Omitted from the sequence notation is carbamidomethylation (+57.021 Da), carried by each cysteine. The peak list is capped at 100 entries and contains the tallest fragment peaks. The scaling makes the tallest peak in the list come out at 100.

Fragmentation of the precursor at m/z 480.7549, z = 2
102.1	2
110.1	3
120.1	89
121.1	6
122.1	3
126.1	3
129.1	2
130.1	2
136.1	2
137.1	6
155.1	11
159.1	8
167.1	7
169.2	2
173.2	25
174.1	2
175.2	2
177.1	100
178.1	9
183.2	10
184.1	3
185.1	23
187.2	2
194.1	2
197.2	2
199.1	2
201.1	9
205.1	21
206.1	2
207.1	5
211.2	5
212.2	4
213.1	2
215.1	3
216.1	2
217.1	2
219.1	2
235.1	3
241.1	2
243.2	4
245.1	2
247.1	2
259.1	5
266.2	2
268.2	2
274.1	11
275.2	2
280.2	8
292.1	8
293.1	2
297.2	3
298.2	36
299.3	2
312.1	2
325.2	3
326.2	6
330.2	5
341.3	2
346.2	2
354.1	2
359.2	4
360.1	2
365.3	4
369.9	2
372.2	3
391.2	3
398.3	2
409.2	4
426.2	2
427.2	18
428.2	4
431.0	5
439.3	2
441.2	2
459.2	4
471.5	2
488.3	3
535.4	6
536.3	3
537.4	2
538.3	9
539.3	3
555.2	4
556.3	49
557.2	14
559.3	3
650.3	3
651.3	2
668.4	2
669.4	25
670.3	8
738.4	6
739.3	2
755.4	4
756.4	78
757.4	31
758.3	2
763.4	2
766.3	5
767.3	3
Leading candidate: GFSLEELR(+10)
Probability: 99%
Modifications: a heavy SILAC label on R8 | Precursor error: +0.1 ppm | Matched intensity: 66% | Protein match: Large ribosomal subunit protein eL13 (RPL13, P26373) | Organism: Homo sapiens | Order not fixed by the main ion series: G1-F2
Peak identities: imm. F (120.1), y1-18 (167.1), a2 (177.1), y1 (185.1), b2 (205.1), b3-18 (274.1), y2-18 (280.2), b3 (292.1), y2 (298.2), y3-18 (409.2), y3 (427.2), y3 13C (428.2), y4-18 (538.3), y4 (556.3), y4 13C (557.2), y5 (669.4), y5 13C (670.3), y6-18 (738.4), y6 (756.4), y6 13C (757.4)

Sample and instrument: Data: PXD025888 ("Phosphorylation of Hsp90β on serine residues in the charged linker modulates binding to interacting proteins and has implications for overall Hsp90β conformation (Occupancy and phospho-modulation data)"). Sample from Homo sapiens. Recorded on Orbitrap Fusion. Low-resolution MS/MS; allow 0.5 m/z on fragment masses.